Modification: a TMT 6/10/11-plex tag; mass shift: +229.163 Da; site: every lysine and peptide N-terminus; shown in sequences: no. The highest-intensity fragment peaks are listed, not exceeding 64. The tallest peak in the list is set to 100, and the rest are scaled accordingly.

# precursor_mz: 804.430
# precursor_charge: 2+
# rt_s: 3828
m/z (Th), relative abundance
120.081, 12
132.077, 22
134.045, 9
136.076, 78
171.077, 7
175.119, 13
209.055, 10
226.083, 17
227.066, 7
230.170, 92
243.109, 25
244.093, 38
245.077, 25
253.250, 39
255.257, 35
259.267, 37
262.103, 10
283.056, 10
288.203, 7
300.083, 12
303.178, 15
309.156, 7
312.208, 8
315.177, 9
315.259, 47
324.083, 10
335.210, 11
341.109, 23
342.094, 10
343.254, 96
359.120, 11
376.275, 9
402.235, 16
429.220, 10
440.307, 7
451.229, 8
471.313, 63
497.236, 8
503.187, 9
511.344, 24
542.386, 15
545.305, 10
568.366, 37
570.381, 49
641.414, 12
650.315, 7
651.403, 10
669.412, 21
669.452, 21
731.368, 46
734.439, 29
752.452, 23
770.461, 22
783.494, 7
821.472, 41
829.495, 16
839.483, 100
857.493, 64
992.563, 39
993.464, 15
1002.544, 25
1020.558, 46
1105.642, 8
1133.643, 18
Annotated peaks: y1 +D 134.045, y2 +Q 262.103, b1 +I 343.254, b2 +P 440.307, b3 +A 511.344, b4 +G 568.366, b5 +T 669.412, b6 +T 770.461, b7 +S 857.493, b8 +Y 1020.558, b9 +L 1133.643, y2-H2O 244.093, y2-NH3 245.077, y3-NH3 359.120, b5-H2O 651.403, b6-H2O 752.452, b7-H2O 839.483, b8-H2O 1002.544, a1 315.259, a5 641.414, a7 829.495, a8 992.563, a9 1105.642, int(NQ) 243.109, imm Y 136.076, tag ion 230.170
Peptide call: IPAGTTSYLVNQD, probability 50% / LPAGTTSYLVNQD, probability 50%
Precursor neutral mass: 1606.845 Da

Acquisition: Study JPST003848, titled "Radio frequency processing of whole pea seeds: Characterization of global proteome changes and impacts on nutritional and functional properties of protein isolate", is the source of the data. The biological material was derived from Lathyrus oleraceus subsp. oleraceus. The sample: material: seed protein isolate. Protease used: trypsin. The mass spectrometer used for acquisition was Q Exactive.